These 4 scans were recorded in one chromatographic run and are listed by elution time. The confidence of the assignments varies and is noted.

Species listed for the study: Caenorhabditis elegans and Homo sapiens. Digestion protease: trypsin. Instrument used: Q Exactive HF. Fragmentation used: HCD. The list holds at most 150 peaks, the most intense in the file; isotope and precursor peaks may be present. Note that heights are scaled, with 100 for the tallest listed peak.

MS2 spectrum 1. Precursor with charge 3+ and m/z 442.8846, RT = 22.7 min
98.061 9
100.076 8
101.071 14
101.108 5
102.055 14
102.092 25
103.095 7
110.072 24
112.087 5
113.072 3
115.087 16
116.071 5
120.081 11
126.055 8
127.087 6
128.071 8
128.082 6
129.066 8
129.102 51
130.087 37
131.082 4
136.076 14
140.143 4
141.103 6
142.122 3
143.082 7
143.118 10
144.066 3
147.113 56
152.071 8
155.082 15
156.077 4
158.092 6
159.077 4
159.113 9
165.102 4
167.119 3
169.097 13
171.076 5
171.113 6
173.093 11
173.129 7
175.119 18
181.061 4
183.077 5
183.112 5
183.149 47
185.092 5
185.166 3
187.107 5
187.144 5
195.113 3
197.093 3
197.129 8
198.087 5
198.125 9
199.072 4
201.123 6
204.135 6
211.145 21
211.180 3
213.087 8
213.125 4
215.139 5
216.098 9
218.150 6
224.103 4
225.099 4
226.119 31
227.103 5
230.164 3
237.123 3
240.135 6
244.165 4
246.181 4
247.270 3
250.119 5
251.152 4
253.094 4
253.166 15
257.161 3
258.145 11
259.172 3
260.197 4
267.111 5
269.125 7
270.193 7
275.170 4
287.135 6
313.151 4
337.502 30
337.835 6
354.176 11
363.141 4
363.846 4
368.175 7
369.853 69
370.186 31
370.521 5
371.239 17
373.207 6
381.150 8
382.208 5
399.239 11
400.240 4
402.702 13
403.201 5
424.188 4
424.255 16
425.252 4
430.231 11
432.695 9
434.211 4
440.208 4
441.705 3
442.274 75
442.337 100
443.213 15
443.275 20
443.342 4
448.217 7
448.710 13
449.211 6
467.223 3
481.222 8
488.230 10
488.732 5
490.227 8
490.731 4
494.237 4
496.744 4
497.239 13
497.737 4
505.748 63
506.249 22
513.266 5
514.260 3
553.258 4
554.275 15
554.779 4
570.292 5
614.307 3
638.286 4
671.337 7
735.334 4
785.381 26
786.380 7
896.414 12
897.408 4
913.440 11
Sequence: no reliable match

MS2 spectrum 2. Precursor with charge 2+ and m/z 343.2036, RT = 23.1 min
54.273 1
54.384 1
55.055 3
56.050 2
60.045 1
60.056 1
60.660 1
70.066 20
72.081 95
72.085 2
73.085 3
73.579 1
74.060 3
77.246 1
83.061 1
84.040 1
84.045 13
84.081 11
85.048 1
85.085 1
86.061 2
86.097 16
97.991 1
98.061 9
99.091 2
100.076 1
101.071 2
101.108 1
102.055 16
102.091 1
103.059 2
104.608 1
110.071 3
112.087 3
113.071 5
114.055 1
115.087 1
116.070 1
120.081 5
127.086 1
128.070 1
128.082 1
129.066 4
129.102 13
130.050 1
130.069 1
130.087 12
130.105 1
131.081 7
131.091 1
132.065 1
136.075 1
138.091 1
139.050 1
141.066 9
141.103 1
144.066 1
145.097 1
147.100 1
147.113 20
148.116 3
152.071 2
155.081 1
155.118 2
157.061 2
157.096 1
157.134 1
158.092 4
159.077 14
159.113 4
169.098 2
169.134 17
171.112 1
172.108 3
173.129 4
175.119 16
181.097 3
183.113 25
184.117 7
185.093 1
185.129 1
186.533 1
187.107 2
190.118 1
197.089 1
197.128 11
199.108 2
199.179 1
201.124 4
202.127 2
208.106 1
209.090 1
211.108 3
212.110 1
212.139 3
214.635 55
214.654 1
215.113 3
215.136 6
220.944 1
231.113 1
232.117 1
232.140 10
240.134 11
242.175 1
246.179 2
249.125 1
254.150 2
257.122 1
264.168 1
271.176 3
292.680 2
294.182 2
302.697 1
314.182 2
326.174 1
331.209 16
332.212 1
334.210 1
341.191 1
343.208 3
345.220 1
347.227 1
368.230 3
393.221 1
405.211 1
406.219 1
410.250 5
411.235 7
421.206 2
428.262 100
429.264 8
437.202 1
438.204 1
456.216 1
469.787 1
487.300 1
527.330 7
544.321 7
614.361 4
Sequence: ASVPVGR
Chance of being right: 95%
Calculated monoisotopic mass: 684.3919 Da
Peak annotations:
y1+: 175.12
y2+: 232.14
y3+: 331.21
y4+: 428.26
y4++: 214.64
y5+: 527.33
y5++: 264.17
y6+: 614.36
b2+: 159.08
y1-NH3+: 158.09
y2-NH3+: 215.11
y3-NH3+: 314.18
y4-H2O+: 410.25
y4-NH3+: 411.24
b2-H2O+: 141.07
b3-H2O+: 240.13
a2+: 131.08
int. VG-CO: 129.10
int. VG: 157.10
int. SV-CO: 159.11
int. SV-H2O: 169.10
int. VP-CO: 169.13
int. SV: 187.11
int. VP: 197.13
int. PVG: 254.15
S immonium: 60.05
P immonium: 70.07
V immonium: 72.08
R-NH3 immonium: 112.09
V immonium isotope: 73.09
y4++ isotope: 215.14
y3+ isotope: 332.21
y4+ isotope: 429.26

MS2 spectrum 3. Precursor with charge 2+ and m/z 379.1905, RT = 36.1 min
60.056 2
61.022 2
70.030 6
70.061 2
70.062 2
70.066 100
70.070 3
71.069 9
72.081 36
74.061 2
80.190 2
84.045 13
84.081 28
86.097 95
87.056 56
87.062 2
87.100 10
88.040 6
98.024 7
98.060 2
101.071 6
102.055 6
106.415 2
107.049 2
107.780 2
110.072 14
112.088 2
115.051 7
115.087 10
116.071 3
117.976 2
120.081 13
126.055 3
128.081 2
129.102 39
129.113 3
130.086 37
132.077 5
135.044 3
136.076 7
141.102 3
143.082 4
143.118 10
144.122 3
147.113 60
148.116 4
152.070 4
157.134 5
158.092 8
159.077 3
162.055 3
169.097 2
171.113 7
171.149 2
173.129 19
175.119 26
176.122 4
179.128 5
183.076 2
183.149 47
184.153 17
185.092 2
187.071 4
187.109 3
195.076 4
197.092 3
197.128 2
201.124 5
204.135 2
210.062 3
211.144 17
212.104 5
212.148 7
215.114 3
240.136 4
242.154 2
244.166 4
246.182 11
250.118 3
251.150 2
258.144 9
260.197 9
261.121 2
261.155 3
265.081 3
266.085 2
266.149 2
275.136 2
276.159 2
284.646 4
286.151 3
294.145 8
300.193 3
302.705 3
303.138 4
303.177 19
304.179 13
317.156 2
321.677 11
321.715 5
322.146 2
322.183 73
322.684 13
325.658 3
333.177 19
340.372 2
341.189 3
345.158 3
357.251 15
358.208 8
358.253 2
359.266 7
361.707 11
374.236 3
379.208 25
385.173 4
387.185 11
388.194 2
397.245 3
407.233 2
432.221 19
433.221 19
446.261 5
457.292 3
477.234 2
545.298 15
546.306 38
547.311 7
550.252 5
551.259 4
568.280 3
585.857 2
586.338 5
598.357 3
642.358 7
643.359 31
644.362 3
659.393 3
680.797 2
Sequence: unassigned

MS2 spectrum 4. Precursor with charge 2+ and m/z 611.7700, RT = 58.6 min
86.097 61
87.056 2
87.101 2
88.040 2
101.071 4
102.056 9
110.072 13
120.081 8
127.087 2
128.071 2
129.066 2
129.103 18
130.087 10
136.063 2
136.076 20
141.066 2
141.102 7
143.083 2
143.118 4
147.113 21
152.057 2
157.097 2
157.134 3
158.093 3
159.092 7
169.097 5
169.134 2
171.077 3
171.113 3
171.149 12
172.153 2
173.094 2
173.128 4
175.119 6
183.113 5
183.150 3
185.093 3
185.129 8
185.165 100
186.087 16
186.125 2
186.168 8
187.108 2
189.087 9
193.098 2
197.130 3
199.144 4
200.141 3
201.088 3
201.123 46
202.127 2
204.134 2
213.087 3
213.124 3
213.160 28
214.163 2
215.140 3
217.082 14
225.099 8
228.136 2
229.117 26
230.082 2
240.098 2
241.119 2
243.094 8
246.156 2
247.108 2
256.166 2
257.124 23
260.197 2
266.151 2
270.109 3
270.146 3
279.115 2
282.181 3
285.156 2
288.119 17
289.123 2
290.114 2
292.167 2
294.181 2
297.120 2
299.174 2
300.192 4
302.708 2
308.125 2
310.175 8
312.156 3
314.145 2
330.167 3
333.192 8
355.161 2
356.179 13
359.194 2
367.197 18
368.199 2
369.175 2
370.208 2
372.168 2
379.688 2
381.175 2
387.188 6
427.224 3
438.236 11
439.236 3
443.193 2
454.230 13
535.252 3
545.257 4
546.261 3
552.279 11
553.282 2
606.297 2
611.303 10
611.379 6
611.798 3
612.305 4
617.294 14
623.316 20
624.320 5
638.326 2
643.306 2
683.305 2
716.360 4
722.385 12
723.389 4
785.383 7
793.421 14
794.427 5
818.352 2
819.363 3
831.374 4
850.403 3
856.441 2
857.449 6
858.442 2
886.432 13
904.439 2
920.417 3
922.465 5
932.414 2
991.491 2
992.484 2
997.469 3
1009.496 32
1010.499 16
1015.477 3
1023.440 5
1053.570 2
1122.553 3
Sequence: unassigned